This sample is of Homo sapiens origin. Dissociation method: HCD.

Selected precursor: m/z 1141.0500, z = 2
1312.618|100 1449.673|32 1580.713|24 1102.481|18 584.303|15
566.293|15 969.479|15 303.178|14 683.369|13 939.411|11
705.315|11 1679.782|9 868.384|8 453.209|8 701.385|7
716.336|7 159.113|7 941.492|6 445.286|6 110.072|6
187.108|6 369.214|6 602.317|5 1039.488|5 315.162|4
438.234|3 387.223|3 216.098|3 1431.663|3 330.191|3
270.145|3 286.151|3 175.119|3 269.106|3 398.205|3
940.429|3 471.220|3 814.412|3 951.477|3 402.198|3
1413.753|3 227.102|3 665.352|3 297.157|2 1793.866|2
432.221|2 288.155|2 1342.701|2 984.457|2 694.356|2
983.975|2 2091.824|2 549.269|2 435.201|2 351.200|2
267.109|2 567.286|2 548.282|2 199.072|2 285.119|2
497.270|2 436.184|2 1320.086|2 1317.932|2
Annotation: y(1) +R 175.119, y(2) +Q 303.178, y(3) +E 432.221, y(6) +GSE 705.315, y(7) +Y 868.384, y(8) +A 939.411, y(9) +Y 1102.481, y(11) +PI 1312.618, y(12) +H 1449.673, y(13) +M 1580.713, y(14) +V 1679.782, y(17)²⁺ +SSL 983.975, b(2) +SV 187.108, b(3) +Q 315.162, b(4) +S 402.198, b(6) +SL 602.317, b(7) +V 701.385, b(9) +MH 969.479, b(12) +PIY 1342.701, y(2)-NH3 286.151, y(12)-H2O 1431.663, y(12)-H2O²⁺ 716.336, y(18)-NH3²⁺ 1039.488, b(3)-H2O 297.157, b(5)-H2O 471.220, b(6)-H2O 584.303, b(7)-H2O 683.369, b(8)-H2O 814.412, b(9)-H2O 951.477, a(2) 159.113, a(9) 941.492, internal QS 216.098, internal MH 269.106, internal SSL-H2O 270.145, internal SSL 288.155, internal SSLV 387.223, H immonium 110.072
Best hit: SVQSSLVMHPIYAYGSEEQR
Confidence in the match: secure, 99%
Modified residues: none | Calculated mass: 2280.0845 Da | Error: +0.4 ppm | From protein: Glutaryl-CoA dehydrogenase, mitochondrial (GCDH, Q92947) | Residues: 142-161 | Observed mass: 2280.085 Da